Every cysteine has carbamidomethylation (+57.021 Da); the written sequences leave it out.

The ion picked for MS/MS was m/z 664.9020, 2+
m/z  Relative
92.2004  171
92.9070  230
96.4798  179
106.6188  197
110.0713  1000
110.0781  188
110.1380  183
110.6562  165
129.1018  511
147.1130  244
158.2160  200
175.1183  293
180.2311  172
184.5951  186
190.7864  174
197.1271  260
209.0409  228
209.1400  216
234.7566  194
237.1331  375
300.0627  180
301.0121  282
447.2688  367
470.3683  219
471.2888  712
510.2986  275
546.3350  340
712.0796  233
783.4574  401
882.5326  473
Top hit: VPIHVVGGVPAGVK - 90%
Mods: none; Error: -6.1 ppm; Bond coverage: 6 of 13; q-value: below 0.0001; From protein: Large ribosomal subunit protein bL25 (rplY, A0A0K2G7Z5); Organism: Nitrospira moscoviensis
Fragment annotation:
mz,ion
110.0713,imm H
129.1018,y(1)-H2O
147.1130,y(1)
197.1271,b(2)
209.1400,internal HV-CO
237.1331,internal HV
447.2688,b(4)
471.2888,y(5)
510.2986,y(11)^2
546.3350,b(5)
882.5326,y(10)

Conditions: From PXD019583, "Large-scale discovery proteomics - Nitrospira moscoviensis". The analysed material came from Nitrospira moscoviensis. Experimental condition: run type: fraction series; strain: M-1; genome: NZ_CP011801.1; material: cells; medium: NOB mineral salts medium with nitrite; setting: membrane bioreactor, steady state; extract: soluble protein fraction, high pH reversed-phase fractionated; fraction: high pH fraction 6. Protease: trypsin. The data come from Q Exactive.